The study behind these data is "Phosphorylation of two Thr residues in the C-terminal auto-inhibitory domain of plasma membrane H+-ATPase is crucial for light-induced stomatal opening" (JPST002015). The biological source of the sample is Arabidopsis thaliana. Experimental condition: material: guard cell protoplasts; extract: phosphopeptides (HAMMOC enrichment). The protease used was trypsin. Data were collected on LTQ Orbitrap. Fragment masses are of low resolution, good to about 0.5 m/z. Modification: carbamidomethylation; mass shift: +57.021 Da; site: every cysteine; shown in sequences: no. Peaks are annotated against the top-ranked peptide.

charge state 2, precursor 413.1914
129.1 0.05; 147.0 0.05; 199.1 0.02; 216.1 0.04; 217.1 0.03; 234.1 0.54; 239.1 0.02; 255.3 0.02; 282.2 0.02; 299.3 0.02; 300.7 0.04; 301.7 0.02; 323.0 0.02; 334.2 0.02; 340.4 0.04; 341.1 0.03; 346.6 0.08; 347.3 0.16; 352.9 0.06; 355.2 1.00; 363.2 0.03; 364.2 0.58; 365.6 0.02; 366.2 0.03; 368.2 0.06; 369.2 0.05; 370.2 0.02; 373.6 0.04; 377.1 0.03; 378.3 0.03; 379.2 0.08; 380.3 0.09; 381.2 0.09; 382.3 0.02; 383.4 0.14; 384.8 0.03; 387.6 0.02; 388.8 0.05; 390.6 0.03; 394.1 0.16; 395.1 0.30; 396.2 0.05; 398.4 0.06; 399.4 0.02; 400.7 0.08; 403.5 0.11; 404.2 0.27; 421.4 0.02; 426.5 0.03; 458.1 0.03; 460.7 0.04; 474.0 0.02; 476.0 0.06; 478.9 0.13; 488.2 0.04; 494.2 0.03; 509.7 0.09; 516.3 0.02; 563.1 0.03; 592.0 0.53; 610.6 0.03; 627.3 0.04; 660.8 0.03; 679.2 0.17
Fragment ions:
147.0  y1
199.1  b2
216.1  y2-H2O
234.1  y2
347.3  y3
364.2  p-H3PO4^2
404.2  p-H2O^2
478.9  b4
494.2  b5-H3PO4
592.0  b5
627.3  y5
679.2  b6
Proposed peptide: [Gln->pyro-Glu]-QSS[Phospho]LLSK (probable, 95%)
PTMs: cyclisation to pyroglutamate on the N-terminus and phosphorylation on S3 | Elemental formula: C32H57N8O15P | Calculated mass: 824.3681 Da | Explained intensity: 42% | Bonds covered: 4 of 6 | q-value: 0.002 | Measured neutral mass: 824.368 Da | Order taken from the database: Q1-S2, S3-L4